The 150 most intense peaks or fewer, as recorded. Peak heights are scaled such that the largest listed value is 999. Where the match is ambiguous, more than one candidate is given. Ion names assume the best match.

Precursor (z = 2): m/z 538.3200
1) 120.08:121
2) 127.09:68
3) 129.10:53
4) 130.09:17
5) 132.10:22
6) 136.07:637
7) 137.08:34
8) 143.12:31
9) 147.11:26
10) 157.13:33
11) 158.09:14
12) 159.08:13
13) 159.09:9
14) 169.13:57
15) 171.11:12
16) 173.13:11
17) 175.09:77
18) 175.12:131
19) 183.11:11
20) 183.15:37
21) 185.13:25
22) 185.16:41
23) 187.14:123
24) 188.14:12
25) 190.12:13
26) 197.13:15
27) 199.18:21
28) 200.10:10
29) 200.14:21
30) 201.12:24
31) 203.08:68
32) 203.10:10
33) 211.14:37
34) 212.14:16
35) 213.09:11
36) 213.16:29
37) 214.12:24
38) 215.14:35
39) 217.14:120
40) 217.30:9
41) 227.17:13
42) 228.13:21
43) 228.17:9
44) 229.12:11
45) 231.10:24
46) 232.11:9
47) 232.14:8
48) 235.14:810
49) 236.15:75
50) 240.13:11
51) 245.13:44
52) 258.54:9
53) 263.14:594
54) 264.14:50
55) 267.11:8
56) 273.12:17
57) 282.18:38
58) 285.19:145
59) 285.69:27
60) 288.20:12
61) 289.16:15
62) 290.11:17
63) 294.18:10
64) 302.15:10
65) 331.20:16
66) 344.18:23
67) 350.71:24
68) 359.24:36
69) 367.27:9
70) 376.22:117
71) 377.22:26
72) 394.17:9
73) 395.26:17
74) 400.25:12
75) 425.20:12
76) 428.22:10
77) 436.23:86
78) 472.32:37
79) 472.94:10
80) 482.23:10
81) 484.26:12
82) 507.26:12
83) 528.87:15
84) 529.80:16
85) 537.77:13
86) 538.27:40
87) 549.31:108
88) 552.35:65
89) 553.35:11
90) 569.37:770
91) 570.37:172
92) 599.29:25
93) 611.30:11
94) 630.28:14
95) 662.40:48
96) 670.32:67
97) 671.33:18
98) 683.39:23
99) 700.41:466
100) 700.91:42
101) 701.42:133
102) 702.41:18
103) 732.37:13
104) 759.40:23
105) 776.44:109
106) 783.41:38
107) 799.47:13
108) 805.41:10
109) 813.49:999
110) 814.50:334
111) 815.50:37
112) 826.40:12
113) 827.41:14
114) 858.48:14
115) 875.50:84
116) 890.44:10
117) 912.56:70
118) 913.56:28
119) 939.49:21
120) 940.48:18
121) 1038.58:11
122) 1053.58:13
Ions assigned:
  175.12 y1
  288.20 y2
  359.24 y3
  472.32 y4
  569.37 y5
  285.19 y5(2+)
  700.41 y6
  350.71 y6(2+)
  813.49 y7
  912.56 y8
  263.14 b2
  376.22 b3
  507.26 b4
  158.09 y1-NH3
  552.35 y5-NH3
  683.39 y6-NH3
  245.13 b2-H2O
  235.14 a2
  157.13 LA-CO internal
  183.15 PL-CO internal
  185.13 LA internal
  185.16 VI-CO internal
  211.14 PL internal
  213.16 VI internal
  282.18 PLA internal
  395.26 PLAL internal
  136.07 Y immonium
  137.08 Y immonium 13C
  236.15 a2 13C
  264.14 b2 13C
  285.69 y5(2+) 13C
  377.22 b3 13C
  553.35 y5-NH3 13C
  570.37 y5 13C
  701.42 y6 13C
  814.50 y7 13C
  815.50 y7 13C2
  913.56 y8 13C
Likeliest peptide: YVIMPLALR
Certainty: secure
Mods: none
Theoretical neutral mass: 1074.6260 Da
Mass error: -0.5 ppm
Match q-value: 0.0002
Observed mass: 1074.625 Da
Residues the ladder does not order: none
Another precursor seems to contribute: AMVNLIFGGR/2 at m/z 539.30, with b2 203.08, y2 232.14, y3 289.16, b3 302.15, y4 436.23, y5 549.31, y7 776.44, y8 875.50

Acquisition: The digest was prepared with trypsin. Spectra were acquired by HCD fragmentation; the instrument was Orbitrap Exploris 480.